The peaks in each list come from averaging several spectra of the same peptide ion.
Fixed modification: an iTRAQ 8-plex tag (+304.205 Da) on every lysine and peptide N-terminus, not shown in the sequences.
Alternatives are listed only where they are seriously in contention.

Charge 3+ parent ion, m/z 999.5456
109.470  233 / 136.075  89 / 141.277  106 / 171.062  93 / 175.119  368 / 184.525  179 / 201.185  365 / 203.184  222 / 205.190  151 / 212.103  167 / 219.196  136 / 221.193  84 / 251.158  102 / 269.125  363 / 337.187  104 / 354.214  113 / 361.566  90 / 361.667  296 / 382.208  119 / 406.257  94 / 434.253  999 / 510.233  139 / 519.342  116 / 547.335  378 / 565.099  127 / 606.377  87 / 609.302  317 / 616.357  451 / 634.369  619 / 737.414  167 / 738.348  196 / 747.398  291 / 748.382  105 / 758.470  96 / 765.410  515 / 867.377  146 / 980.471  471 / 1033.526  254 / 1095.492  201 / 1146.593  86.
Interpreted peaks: 136.075 -> Y immonium; 175.119 -> y1; 212.103 -> internal-PN; 269.125 -> internal-PNG; 382.208 -> internal-PNGL; 406.257 -> a1; 434.253 -> b1; 510.233 -> y4; 519.342 -> a2; 547.335 -> b2; 606.377 -> a3; 609.302 -> y5; 616.357 -> b3-H2O; 634.369 -> b3; 737.414 -> a4; 738.348 -> y6; 747.398 -> b4-H2O; 758.470 -> internal-PLKD; 765.410 -> b4; 867.377 -> y7; 980.471 -> y8; 1033.526 -> b7; 1095.492 -> y9; 1146.593 -> b8
Plausible peptides: {"EISMPNGLLPLKDIEEVGYDR": "confident"}
Modifications: only the fixed ones | Formula: C119[13C]14H218N32[15N]2O41S | Calculated monoisotopic mass: 2995.6150 Da | Matched intensity: 73% | Order not fixed by the main ion series: P5-G7, L9-K12, G18-D20

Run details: Organism(s): Arabidopsis thaliana. The technique used to fragment the peptides was HCD.